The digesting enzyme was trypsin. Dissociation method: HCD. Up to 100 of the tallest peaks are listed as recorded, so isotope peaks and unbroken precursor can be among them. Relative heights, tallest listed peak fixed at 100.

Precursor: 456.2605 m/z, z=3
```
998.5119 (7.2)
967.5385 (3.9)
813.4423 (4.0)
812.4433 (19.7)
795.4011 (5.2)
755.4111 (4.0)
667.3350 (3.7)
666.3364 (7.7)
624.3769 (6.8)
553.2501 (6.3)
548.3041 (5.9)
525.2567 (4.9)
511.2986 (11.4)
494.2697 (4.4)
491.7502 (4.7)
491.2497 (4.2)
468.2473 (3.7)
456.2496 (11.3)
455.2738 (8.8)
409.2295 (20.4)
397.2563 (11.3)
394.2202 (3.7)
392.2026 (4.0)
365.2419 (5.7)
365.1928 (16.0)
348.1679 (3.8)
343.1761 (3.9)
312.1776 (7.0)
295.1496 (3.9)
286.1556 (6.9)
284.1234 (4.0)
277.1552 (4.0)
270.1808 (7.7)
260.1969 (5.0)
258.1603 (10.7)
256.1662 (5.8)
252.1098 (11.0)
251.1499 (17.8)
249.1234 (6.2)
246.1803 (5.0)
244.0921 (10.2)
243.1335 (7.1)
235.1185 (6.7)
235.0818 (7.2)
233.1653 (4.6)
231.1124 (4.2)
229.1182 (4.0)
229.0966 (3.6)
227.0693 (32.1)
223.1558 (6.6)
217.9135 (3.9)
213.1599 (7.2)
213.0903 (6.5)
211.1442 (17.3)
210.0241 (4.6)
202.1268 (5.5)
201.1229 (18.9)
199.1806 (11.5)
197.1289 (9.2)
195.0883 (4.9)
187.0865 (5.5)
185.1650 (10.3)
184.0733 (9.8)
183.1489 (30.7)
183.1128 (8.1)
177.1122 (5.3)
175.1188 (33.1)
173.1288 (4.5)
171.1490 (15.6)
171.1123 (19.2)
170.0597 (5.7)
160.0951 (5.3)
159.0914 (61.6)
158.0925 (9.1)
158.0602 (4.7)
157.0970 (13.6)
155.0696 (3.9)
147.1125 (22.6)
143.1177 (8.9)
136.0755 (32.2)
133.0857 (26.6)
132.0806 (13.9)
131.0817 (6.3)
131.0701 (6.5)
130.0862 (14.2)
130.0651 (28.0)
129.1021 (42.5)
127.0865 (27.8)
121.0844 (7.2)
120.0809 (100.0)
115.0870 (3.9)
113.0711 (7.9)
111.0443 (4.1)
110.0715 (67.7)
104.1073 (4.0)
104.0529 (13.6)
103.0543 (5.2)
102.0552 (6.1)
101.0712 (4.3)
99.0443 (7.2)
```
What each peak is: 147.1125: y1, 260.1969: y2, 397.2563: y3, 511.2986: y4, 624.3769: y5, 812.4433: y7, 998.5119: y8, 171.1123: b2, 270.1808: b3, 129.1021: y1-H2O, 130.0862: y1-NH3, 494.2697: y4-NH3, 491.2497: y8-NH3++, 143.1177: a2, 256.1662: internal GVV, 343.1761: internal VWG, 365.1928: internal LNH, 104.0529: imm(M), 110.0715: imm(H), 159.0914: imm(W), 160.0951: imm(W) isotope, 491.7502: y8-NH3++ isotope, 813.4423: y7 isotope
Plausible peptides: {"LGVVWGMLNHLK": "very strong, 99%"}
PTMs: none; Molecular formula: C64H103N17O14S; Precursor error: +0.4 ppm; Explained intensity: 31%; Cleavages seen: 9 of 11; Precursor neutral mass: 1365.760 Da; Order not fixed by the main ion series: L1-G2, G6-M7